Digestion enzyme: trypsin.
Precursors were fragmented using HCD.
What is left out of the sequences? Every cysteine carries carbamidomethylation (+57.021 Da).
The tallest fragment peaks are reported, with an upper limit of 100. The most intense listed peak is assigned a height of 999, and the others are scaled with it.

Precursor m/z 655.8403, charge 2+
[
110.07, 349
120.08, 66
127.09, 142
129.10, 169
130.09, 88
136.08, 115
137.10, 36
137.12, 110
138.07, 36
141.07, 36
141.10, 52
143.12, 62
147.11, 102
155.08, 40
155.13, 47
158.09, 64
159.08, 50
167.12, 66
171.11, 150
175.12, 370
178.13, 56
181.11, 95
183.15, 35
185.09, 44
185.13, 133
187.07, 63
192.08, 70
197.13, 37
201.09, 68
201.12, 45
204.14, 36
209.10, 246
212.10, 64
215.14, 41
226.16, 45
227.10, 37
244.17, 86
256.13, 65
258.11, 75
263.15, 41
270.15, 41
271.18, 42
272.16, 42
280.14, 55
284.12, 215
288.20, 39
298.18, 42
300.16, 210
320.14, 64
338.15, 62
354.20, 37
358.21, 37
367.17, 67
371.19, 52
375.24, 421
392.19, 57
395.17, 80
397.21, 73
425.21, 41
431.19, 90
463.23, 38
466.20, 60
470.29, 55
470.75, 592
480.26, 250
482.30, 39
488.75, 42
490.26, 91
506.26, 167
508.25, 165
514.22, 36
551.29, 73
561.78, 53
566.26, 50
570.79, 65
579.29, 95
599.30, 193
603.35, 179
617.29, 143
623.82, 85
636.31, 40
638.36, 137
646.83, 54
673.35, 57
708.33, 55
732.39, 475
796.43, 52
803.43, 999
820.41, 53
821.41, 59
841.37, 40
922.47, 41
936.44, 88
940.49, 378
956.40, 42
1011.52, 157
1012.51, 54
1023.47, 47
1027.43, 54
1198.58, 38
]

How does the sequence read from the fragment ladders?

The neutral mass is 1309.666 Da for the 2+ precursor at m/z 655.8403.

The y-ion series, read from the C-terminus, with a start of 19.018 (water plus a proton):
y1 175.12: +156.10 = R
y2 288.20: +113.08 = L/I
y3 375.24: +87.04 = S
y4 490.26: +115.02 = D
y5 603.35: +113.09 = L/I
y6 732.39: +129.04 = E
y7 803.43: +71.04 = A
y8 940.49: +137.06 = H
y9 1011.52: +71.03 = A
Remainder from the last y ion to MH+: 299.15 = a gap, perhaps L/I + W

The b ions, taken from the N-terminus, build up from a proton (1.007):
b2 171.11: +170.10 = a gap, perhaps A + V, or G + L/I
b3 300.16: +129.05 = E
b4 371.19: +71.03 = A
b5 508.25: +137.06 = H
b6 579.29: +71.04 = A
b7 708.33: +129.04 = E
b8 821.41: +113.08 = L/I
b9 936.44: +115.03 = D
b10 1023.47: +87.03 = S
How far from the last b ion to MH+ minus water? 269.19 = a gap, perhaps L/I + R

Putting the steps together: <gap 170.10>EAHAELDSLR. This is not a full sequence. Leu and Ile weigh the same, so both are written L.

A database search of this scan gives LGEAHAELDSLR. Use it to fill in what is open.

LG accounts for the 170.10 gap (calc. 170.106).
The whole peptide comes to 1309.663 Da, against 1309.666 measured.

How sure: 0.99
Marked peaks: 110.07 [immonium H]; 143.12 [a2]; 158.09 [y1-NH3]; 159.08 [internal GE-CO]; 171.11 [b2]; 175.12 [y1]; 181.11 [internal AH-CO]; 187.07 [internal GE]; 201.09 [internal EA]; 201.12 [internal SL]; 209.10 [internal AH]; 258.11 [internal GEA]; 271.18 [y2-NH3]; 272.16 [a3]; 280.14 [internal AHA]; 288.20 [y2]; 300.16 [b3]; 320.14 [internal EAH-H2O]; 338.15 [internal EAH]; 358.21 [y3-NH3]; 371.19 [b4]; 375.24 [y3]; 395.17 [internal GEAH]; 470.75 [y8(2+)]; 480.26 [a5]; 490.26 [y4]; 506.26 [y9(2+)]; 508.25 [b5]; 551.29 [a6]; 561.78 [y10-H2O(2+)]; 570.79 [y10(2+)]; 579.29 [b6]; 599.30 [y11(2+)]; 603.35 [y5]; 646.83 [p-H2O(2+)]; 708.33 [b7]; 732.39 [y6]; 803.43 [y7]; 821.41 [b8]; 922.47 [y8-H2O]; 936.44 [b9]; 940.49 [y8]; 1011.52 [y9]; 1023.47 [b10]